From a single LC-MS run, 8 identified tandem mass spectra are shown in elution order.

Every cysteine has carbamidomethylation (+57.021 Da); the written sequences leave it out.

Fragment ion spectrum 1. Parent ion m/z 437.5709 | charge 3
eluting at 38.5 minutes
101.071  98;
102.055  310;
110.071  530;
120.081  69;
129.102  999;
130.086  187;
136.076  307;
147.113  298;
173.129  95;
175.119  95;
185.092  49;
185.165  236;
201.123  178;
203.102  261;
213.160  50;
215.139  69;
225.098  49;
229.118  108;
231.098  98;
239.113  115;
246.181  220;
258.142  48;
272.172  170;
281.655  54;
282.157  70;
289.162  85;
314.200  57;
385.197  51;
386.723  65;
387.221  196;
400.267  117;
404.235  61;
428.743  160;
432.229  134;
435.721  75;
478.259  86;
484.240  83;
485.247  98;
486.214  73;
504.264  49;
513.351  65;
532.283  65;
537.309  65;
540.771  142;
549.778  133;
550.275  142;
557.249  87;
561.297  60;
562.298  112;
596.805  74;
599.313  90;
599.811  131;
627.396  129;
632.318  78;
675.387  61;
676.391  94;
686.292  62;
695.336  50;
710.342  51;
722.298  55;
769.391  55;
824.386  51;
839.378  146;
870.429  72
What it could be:
1) IVEVTHEEVQK 0.99
Fragment annotation:
101.071 → imm(Q)
102.055 → imm(E)
110.071 → imm(H)
129.102 → y1-H2O
130.086 → y1-NH3
147.113 → y1
185.165 → a2
213.160 → b2
258.142 → y2-NH3
385.197 → y6++
435.721 → y7++
485.247 → y8++
540.771 → y9-H2O++
549.778 → y9++
550.275 → y9++ M+1
599.313 → y10++
599.811 → y10++ M+1
632.318 → y5
769.391 → y6
870.429 → y7

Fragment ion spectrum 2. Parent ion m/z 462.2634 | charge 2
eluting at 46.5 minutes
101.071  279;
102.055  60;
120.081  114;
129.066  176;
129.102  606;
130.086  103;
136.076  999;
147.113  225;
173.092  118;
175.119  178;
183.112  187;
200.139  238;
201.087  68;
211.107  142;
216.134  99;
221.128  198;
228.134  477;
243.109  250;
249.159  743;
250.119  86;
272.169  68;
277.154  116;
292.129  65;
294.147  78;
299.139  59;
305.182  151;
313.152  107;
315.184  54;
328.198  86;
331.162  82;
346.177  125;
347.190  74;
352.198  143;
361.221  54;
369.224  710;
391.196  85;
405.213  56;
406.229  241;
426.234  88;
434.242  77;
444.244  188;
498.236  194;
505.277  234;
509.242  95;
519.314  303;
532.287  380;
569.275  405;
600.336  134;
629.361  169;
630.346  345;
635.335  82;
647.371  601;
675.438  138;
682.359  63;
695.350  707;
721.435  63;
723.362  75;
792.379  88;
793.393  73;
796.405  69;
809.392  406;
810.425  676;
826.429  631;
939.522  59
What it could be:
1) LYQLTGTK 0.99
Fragment annotation:
101.071 → imm(Q)
129.102 → y1-H2O
130.086 → y1-NH3
136.076 → imm(Y)
147.113 → y1
249.159 → a2
277.154 → b2
305.182 → y3
315.184 → y6-H2O++
405.213 → b3
406.229 → y4
519.314 → y5
629.361 → y6-H2O
630.346 → y6-NH3
647.371 → y6
Another precursor seems to contribute: INYYPPR (2+, m/z 461.74): y1 175.119, b2 228.134, y3 369.224, b3 391.196, y4 532.287, y5 695.350, y6 809.392

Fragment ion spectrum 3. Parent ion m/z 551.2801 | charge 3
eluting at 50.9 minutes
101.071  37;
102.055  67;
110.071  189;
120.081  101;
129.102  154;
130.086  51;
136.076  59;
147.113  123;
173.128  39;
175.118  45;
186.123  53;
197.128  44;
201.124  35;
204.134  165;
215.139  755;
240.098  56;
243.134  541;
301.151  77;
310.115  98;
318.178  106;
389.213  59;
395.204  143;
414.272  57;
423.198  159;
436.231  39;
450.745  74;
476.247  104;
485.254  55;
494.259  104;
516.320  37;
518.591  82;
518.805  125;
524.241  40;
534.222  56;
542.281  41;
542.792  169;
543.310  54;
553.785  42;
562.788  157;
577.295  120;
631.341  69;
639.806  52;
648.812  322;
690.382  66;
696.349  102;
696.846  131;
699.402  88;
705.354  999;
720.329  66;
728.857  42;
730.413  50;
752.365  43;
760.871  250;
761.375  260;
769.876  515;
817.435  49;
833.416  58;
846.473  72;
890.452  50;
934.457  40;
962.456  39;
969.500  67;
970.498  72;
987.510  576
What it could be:
1) IEIGDHPEALTSANGK 0.99
Fragment annotation:
102.055 → imm(E)
110.071 → imm(H)
129.102 → y1-H2O
130.086 → y1-NH3
147.113 → y1
186.123 → y2-H2O
204.134 → y2
215.139 → a2
243.134 → b2
301.151 → y3-NH3
310.115 → int GDH
318.178 → y3
389.213 → y4
423.198 → int IGDH
476.247 → y5
485.254 → y10-H2O++
494.259 → y10++
553.785 → y11-H2O++
562.788 → y11++
577.295 → y6
639.806 → y13-H2O++
648.812 → y13++
690.382 → y7
696.349 → y14-H2O++
696.846 → y14-NH3++
705.354 → y14++
760.871 → y15-H2O++
761.375 → y15-H2O++ M+1
769.876 → y15++
890.452 → y9
934.457 → a9
962.456 → b9
969.500 → y10-H2O
970.498 → y10-H2O M+1
987.510 → y10
Another precursor seems to contribute: QQFGVEPAVK (2+, m/z 551.80): y4 414.272, y5 543.310, y7 699.402, y8 846.473

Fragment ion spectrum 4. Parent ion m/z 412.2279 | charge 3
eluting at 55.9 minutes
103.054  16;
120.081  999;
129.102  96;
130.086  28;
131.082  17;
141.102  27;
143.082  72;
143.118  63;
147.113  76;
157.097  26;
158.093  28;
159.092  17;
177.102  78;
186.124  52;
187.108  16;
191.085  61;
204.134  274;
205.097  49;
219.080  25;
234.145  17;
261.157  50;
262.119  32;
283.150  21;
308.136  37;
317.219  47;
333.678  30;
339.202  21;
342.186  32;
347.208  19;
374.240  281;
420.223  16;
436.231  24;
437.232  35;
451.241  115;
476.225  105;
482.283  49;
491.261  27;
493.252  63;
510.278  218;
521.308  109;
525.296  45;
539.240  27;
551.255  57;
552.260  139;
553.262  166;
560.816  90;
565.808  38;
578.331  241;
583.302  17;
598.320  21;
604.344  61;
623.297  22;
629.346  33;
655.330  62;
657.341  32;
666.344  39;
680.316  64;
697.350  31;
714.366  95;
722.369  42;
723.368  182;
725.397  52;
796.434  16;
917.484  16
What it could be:
1) NARPAFGFGIGK 0.99
Fragment annotation:
120.081 → imm(F)
129.102 → y1-H2O
130.086 → y1-NH3
147.113 → y1
158.093 → a2
177.102 → int FG-CO
186.124 → y2-H2O
187.108 → y2-NH3
204.134 → y2
205.097 → int FG
261.157 → y5++
262.119 → int GFG
317.219 → y3
342.186 → b3
374.240 → y4
482.283 → a5
493.252 → b5-NH3
510.278 → b5
521.308 → y5
525.296 → y10++
560.816 → y11++
578.331 → y6
629.346 → a6
657.341 → b6
714.366 → b7
725.397 → y7
796.434 → y8

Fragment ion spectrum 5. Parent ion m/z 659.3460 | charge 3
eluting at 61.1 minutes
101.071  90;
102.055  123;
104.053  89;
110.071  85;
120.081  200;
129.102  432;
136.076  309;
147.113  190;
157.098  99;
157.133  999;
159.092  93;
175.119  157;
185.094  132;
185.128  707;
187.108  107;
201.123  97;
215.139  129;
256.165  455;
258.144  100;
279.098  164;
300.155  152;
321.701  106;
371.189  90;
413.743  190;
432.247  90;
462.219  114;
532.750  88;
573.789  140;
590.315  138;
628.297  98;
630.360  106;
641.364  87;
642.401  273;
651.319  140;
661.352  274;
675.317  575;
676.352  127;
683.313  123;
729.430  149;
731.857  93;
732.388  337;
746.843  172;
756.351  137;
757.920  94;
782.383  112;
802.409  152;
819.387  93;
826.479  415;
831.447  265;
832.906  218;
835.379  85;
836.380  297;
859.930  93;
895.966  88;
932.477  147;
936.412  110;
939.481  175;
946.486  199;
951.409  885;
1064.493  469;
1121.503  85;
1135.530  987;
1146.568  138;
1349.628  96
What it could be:
1) YDVWEKDITPSPELRK 0.90
Fragment annotation:
102.055 → imm(E)
129.102 → y1-H2O
136.076 → imm(Y)
147.113 → y1
159.092 → imm(W)
279.098 → b2
321.701 → y5++
413.743 → y7++
729.430 → y6
826.479 → y7
936.412 → b7
Another precursor seems to contribute: AIALDCTIDEAK (2+, m/z 660.33): b2 185.128, b3 256.165, y4 462.219, y6 676.352, y7 836.380, y8 951.409, y9 1064.493, y10 1135.530

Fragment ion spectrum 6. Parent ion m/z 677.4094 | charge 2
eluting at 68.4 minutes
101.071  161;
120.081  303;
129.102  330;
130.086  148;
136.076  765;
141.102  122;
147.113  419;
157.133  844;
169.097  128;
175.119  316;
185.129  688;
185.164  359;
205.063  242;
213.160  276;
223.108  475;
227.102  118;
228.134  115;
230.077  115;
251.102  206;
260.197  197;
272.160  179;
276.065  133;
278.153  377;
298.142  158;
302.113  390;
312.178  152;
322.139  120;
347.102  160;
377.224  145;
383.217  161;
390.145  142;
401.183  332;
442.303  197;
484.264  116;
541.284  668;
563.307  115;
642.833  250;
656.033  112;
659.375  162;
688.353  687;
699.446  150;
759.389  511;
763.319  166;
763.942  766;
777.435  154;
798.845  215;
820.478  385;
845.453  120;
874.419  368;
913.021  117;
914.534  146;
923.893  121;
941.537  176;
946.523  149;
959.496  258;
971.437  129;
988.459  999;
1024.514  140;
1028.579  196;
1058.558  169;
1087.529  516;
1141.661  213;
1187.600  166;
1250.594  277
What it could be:
1) VILNNTGSLPVVK 0.90
Fragment annotation:
129.102 → y1-H2O
130.086 → y1-NH3
147.113 → y1
185.164 → a2
213.160 → b2
442.303 → y4
699.446 → y7
914.534 → y9
1028.579 → y10
1141.661 → y11
Another precursor seems to contribute: LASYADCYVNDAFGTAHR (3+, m/z 677.64): y1 175.119, b2 185.129, b3 272.160, y2 312.178, y3 383.217, y4 484.264, y5 541.284, y6 688.353, y7 759.389, y8 874.419, y9 988.459, y10 1087.529, y11 1250.594

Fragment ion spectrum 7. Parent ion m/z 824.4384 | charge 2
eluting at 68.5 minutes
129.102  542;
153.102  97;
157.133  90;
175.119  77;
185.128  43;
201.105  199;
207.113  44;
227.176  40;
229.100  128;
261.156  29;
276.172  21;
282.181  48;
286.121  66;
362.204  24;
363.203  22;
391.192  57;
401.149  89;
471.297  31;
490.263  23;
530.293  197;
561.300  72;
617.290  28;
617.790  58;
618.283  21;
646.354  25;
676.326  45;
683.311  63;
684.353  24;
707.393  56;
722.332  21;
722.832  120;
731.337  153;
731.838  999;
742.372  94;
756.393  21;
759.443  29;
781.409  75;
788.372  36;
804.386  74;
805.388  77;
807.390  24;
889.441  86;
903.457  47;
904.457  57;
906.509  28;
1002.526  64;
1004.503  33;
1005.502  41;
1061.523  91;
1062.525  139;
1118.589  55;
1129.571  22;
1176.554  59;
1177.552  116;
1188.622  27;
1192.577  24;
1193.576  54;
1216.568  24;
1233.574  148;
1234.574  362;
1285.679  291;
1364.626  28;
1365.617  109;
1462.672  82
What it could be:
1) SFKPSVIFPDPATNK 0.99
Fragment annotation:
129.102 → y1-H2O
207.113 → a2
261.156 → y2
362.204 → y3
363.203 → b3
530.293 → y5
646.354 → b6
707.393 → y13++
742.372 → y7
759.443 → b7
889.441 → y8
906.509 → b8
1002.526 → y9
1118.589 → b10
1188.622 → y11
1285.679 → y12

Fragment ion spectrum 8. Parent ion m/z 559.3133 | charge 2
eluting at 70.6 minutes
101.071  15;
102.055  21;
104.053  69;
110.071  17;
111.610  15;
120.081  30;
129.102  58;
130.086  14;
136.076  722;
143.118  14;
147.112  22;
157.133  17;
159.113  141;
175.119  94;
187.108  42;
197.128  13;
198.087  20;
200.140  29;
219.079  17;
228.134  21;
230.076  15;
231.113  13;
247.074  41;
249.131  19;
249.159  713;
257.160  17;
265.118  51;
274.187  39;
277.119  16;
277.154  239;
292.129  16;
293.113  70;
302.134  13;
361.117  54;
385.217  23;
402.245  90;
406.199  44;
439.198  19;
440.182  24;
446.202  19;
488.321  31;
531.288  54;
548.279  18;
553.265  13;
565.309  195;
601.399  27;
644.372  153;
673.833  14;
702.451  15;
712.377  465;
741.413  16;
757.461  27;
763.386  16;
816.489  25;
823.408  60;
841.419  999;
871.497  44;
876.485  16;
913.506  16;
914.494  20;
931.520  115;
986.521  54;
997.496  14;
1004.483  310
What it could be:
1) SVDNTLSLLR 0.90
Fragment annotation:
159.113 → a2
175.119 → y1
187.108 → b2
302.134 → b3
488.321 → y4
601.399 → y5
702.451 → y6
816.489 → y7
913.506 → y8-H2O
914.494 → y8-NH3
931.520 → y8

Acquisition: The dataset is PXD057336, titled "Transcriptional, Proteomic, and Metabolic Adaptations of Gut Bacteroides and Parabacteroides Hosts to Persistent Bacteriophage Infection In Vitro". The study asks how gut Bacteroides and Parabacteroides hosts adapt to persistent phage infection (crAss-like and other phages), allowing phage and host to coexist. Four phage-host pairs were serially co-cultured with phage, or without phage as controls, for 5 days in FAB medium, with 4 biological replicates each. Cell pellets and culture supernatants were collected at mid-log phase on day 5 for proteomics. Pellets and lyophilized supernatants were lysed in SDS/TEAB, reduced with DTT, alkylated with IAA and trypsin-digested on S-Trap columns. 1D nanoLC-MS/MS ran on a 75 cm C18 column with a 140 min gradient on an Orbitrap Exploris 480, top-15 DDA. The proteins had been digested by trypsin. Measured on Orbitrap Exploris 480 (HCD).